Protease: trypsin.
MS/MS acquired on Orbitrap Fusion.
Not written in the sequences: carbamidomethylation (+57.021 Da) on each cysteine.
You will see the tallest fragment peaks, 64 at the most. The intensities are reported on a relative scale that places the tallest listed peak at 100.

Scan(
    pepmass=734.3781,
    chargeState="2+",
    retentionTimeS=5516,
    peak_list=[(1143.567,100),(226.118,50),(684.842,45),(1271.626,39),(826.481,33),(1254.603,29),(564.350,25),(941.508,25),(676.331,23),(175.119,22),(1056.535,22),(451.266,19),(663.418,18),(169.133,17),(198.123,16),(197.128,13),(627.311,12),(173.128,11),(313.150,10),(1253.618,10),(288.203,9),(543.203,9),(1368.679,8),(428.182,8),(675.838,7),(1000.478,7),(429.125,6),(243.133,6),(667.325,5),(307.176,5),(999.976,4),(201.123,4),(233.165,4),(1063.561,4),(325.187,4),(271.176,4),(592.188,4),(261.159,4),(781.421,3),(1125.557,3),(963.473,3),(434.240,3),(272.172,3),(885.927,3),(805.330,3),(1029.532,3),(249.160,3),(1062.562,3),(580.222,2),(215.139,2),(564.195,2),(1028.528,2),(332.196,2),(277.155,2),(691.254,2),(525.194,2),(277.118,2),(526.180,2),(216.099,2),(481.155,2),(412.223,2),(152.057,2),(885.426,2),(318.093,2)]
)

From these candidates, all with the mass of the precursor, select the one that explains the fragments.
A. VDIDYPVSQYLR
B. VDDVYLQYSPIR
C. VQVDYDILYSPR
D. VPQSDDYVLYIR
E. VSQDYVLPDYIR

Option D.

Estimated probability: 99%
What each peak is:
175.119 → y1
288.203 → y2
451.266 → y3
564.350 → y4
663.418 → y5
826.481 → y6
941.508 → y7
1056.535 → y8
1143.567 → y9
1271.626 → y10
1368.679 → y11
684.842 → y11^2
197.128 → b2
325.187 → b3
412.223 → b4
805.330 → b7
271.176 → y2-NH3
434.240 → y3-NH3
1125.557 → y9-H2O
1253.618 → y10-H2O
1254.603 → y10-NH3
627.311 → y10-H2O^2
675.838 → y11-H2O^2
676.331 → y11-NH3^2
307.176 → b3-H2O
169.133 → a2
198.123 → int PQ-CO
216.099 → int QS
226.118 → int PQ
249.160 → int LY-CO
277.155 → int LY
313.150 → int PQS
318.093 → int SDD
481.155 → int SDDY
543.203 → int PQSDD